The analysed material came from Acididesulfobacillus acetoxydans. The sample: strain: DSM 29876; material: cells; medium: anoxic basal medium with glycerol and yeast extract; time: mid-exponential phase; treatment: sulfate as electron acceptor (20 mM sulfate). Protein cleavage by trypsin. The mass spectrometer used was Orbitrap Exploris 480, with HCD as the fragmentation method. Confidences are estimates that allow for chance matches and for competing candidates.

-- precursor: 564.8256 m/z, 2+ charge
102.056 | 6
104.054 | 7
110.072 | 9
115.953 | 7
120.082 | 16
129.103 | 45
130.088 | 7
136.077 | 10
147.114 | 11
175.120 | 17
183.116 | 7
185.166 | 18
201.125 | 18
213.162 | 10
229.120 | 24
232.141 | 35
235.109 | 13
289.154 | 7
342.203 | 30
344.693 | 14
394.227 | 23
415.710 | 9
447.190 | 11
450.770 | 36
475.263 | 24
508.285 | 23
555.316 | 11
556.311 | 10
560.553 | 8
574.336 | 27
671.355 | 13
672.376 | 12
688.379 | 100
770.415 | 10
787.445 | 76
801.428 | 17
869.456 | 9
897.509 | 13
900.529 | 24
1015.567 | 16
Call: LDIVNVKDGR
Assignment confidence: 0.99
PTMs: none
Molecular formula: C48H85N15O16
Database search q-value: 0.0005
Observed mass: 1127.637 Da
Peptide ends: one end was not made by the enzyme
Order taken from the database: K7-D8
Peaks accounted for: 688.379 (y6), 787.445 (y7), 450.770 (y8++), 232.141 (y2), 342.203 (b3), 574.336 (y5), 900.529 (y8), 475.263 (y4), 229.120 (b2), 394.227 (y7++), 508.285 (y9++), 185.166 (int. IV-CO), 201.125 (a2), 175.120 (y1), 1015.567 (y9), 344.693 (y6++), 671.355 (y6-NH3), 897.509 (b8), 555.316 (b5), 770.415 (y7-NH3), 213.162 (int. IV), 556.311 (parent-NH3++)